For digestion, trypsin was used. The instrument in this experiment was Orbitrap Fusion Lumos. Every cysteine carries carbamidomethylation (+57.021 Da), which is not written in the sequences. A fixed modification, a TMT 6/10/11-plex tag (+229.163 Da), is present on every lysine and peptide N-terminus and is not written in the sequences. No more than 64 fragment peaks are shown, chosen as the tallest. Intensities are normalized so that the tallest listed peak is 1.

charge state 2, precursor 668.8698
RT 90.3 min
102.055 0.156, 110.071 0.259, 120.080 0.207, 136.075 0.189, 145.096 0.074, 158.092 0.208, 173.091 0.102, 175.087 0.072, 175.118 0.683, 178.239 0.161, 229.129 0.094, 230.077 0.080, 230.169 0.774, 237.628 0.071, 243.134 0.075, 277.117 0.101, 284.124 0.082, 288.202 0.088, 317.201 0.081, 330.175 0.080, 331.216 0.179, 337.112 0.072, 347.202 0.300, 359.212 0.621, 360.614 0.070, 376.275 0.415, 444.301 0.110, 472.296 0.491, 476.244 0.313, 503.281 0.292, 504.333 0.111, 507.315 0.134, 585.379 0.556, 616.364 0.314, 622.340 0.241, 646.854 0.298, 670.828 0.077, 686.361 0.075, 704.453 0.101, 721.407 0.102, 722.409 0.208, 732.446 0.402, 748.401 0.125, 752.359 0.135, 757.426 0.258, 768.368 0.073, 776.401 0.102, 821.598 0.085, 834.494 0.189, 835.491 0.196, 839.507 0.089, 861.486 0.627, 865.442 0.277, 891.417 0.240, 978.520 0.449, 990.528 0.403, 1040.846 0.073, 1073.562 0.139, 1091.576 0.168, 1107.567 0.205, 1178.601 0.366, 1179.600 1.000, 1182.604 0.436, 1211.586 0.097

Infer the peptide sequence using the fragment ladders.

For the precursor at m/z 668.8698 in charge state 2+, the neutral mass is 1335.725 Da.

y ions read from the C-terminal end; the starting point is water plus a proton (19.018):
y1 175.118: +156.100 = R
y3 347.202: +172.084 = a gap that fits A + T (order open)
y4 476.244: +129.042 = E
y6 752.359: +276.115 = a gap that fits E + F (order open)
y7 865.442: +113.083 = L/I
y8 978.520: +113.078 = L/I
From the last y ion up to MH+: 358.21 = E with the terminal +229.16

Beginning at a proton (1.007), read the b ions from the N-terminus:
b1 359.212: +358.205 = E with the terminal +229.16
b2 472.296: +113.084 = L/I
b3 585.379: +113.083 = L/I
b4 732.446: +147.067 = F
b5 861.486: +129.040 = perhaps E
b6 990.528: +129.042 = E
b7 1091.576: +101.048 = T
Between the last b ion and the whole peptide (MH+ - H2O): 227.15 = a gap that fits A + R, or L/I + N, or Q + V (order open)

Joining the ladders at b 1091.576 and y 175.118: 71.05 = A

Reading, N- to C-terminus: ELLF[129.040 Da]ETAR (unresolved stretches are given as masses). Each L may be isoleucine.

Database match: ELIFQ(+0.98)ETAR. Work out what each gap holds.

Q(+0.98) weighs 129.043, for the gap of 129.040.
Its calculated mass is 1335.724 Da, and the precursor gives 1335.725.

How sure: 0.99
Peak annotations:
y1: 175.12
y3: 347.20
y4: 476.24
y6: 752.36
y7: 865.44
y8: 978.52
b1: 359.21
b2: 472.30
b3: 585.38
b4: 732.45
b5: 861.49
b6: 990.53
b7: 1091.58
y1-NH3: 158.09
y2-NH3: 229.13
y3-NH3: 330.18
b7-H2O: 1073.56
a1: 331.22
a2: 444.30
a4: 704.45
internal TA-CO: 145.10
internal TA: 173.09
internal FQ(+0.98): 277.12
internal LIFQ(+0.98): 503.28
immonium E: 102.06
immonium F: 120.08
intact tag: 230.17